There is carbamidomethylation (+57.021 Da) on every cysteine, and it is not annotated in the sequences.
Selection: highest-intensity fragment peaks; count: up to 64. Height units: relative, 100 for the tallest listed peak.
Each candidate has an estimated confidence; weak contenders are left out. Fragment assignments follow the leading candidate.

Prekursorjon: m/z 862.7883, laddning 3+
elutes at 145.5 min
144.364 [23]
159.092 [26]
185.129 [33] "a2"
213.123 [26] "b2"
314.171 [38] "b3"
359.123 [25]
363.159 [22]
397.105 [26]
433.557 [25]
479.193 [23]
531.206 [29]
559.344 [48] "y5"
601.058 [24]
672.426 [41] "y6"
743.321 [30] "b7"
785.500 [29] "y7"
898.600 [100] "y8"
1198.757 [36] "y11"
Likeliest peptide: [Acetyl]-VATAQDDITGDGTTSNVLIIGELLK (prob. 40%)
Observed mass: 2585.343 Da

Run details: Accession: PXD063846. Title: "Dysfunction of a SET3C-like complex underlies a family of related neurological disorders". The sample analysed here came from Mus musculus. Recorded for this sample: strain: Flp-In T-REx 293; material: cells; genotype: TBLR1 knockout; treatment: bait: wild-type TBLR1-mCherry. The protein sample was treated with trypsin for digestion. Fragmentation type: HCD.